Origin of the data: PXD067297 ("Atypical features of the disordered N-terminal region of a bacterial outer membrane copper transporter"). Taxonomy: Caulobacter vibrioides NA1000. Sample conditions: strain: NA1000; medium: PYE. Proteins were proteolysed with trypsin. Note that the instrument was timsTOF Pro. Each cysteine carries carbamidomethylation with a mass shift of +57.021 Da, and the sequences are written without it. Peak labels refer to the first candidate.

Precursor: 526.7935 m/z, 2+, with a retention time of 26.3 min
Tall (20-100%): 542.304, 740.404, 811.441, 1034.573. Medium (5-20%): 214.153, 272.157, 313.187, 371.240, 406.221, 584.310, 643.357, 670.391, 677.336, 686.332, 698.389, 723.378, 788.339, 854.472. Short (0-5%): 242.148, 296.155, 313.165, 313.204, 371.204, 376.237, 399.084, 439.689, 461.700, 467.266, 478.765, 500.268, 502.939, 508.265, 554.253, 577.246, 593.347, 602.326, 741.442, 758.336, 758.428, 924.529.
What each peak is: 542.304 [y5], 643.357 [y6], 740.404 [y7], 811.441 [y8], 406.221 [y8++], 924.529 [y9], 242.148 [b2], 313.187 [b3], 723.378 [y7-NH3], 296.155 [b3-NH3], 214.153 [a2]
What it could be:
1. QLAPTPVGNR [99%]
Modified residues: none | Formula: C45H77N15O14 | Theoretical neutral mass: 1051.5774 Da | Matched intensity: 53% | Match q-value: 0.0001 | Neutral mass: 1051.572 Da | Specificity: one end was not made by the enzyme | Stretches of unproven order: P6-R10